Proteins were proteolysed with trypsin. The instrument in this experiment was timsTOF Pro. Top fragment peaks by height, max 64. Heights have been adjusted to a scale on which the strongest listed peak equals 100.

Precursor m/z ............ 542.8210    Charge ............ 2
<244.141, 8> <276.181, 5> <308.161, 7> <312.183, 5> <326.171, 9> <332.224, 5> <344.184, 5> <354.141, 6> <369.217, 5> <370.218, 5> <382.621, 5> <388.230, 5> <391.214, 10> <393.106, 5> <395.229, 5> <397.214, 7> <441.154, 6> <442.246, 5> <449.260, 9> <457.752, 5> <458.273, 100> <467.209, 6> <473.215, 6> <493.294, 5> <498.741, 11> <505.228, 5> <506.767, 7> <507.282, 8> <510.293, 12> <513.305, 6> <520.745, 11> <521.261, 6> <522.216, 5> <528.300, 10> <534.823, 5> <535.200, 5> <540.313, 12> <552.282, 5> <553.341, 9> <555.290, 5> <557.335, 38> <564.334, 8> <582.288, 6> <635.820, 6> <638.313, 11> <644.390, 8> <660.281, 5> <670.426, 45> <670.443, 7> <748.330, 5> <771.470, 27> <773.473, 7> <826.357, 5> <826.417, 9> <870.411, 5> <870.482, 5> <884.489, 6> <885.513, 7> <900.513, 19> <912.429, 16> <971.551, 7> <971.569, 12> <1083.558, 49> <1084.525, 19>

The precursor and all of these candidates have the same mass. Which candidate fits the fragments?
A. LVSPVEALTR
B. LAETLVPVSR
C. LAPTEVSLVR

Option B.

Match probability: 0.99
Annotated peaks:
- 244.141: y2-18
- 397.214: b4-18
- 442.246: y8-17^2+
- 458.273: y4
- 510.293: b5-18
- 528.300: b5
- 540.313: y5-17
- 557.335: y5
- 670.426: y6
- 771.470: y7
- 900.513: y8
- 971.551: y9